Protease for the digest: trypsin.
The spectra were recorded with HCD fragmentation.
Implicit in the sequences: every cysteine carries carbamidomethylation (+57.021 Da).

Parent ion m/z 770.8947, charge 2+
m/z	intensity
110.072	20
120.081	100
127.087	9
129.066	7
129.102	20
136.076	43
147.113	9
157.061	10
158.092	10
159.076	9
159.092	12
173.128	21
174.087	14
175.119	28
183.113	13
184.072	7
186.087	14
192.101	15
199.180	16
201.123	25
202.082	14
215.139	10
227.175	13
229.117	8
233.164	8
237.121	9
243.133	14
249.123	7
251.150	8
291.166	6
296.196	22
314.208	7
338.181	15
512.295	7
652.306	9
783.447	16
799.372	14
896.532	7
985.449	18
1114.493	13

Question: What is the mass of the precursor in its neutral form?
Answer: 1539.775 Da, where the mass equals 2 times (m/z − 1.00728).

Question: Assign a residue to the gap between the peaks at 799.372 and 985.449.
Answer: The distance between the peaks is 186.077, which fits the residue mass of tryptophan (W), 186.079.

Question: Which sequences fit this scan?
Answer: LSLLEWFANEYR
Probability correct: 99%
Lower-ranked matches: n/a

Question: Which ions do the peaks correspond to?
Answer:
imm(F)	120.081
imm(Y)	136.076
y1	175.119
b2	201.123
b3-H2O	296.196
a2	173.128
y7	985.449
internal LL-CO	199.180
y2	338.181
internal AN	186.087
internal LE	243.133
y6	799.372
y8	1114.493
internal LL	227.175
b2-H2O	183.113
imm(W)	159.092
y1-NH3	158.092
internal LE-CO	215.139
y5	652.306
b3	314.208